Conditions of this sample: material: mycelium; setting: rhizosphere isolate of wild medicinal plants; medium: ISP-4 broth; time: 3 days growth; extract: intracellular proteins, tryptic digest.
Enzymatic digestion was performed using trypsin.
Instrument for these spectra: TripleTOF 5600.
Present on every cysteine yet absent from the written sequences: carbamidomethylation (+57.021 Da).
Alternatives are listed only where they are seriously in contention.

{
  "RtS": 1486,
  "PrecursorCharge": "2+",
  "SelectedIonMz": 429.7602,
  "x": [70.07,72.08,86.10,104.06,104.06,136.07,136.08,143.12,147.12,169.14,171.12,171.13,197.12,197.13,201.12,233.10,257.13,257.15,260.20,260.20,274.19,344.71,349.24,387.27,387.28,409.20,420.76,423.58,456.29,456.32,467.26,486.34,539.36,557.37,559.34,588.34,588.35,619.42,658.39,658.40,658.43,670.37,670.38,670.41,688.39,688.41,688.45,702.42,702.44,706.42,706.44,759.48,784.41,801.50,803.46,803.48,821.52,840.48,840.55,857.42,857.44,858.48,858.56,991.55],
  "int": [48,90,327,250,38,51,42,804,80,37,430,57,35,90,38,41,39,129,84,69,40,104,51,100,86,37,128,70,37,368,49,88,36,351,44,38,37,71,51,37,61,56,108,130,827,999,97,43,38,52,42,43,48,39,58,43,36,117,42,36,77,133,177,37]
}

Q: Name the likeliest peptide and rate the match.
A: GLMTPVIK
Probability correct: 99%
Close rivals: nothing close

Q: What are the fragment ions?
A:
- 688.41: y6+
- 143.12: a2+
- 171.12: b2+
- 456.32: y4+
- 557.37: y5+
- 86.10: Imm-L/I
- 104.06: Imm-M
- 670.41: y6-H2O+
- 420.76: parent-H2O++
- 344.71: y6++
- 72.08: Imm-V
- 260.20: y2+
- 147.12: y1+
- 70.07: Imm-P
- 233.10: MT internal
- 801.50: y7+
- 539.36: y5-H2O+